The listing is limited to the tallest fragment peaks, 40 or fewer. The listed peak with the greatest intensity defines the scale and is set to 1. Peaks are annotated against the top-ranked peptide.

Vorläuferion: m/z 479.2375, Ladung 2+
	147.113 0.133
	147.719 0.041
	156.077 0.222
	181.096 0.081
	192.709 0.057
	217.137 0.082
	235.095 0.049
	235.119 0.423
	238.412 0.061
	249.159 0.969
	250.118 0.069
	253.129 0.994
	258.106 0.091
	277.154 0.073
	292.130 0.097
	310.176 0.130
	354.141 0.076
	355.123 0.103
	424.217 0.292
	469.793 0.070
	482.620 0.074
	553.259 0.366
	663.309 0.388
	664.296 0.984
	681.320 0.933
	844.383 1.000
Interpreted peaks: y1+ 147.113, y2+ 310.176, y3+ 424.217, y4+ 553.259, y5+ 681.320, y6+ 844.383, b2+ 277.154, y5-H2O+ 663.309, y5-NH3+ 664.296, a2+ 249.159, internal QE 258.106, internal YQ 292.130
Best hit: LYQENYK (near certain, 99%)
Modified residues: none | Chemical formula: C44H64N10O14 | Precursor error: +0.1 ppm | Bond coverage: 6 of 6 | Precursor neutral mass: 956.460 Da | Specificity: one end was not made by the enzyme

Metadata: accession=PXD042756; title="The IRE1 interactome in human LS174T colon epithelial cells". organism=Homo sapiens. Experimental condition: strain: LS174T; material: colon epithelial cell line. The digesting enzyme was trypsin. The peptides were measured on Q Exactive. Fragments with a clear isotope pattern were recalculated as singly charged ions.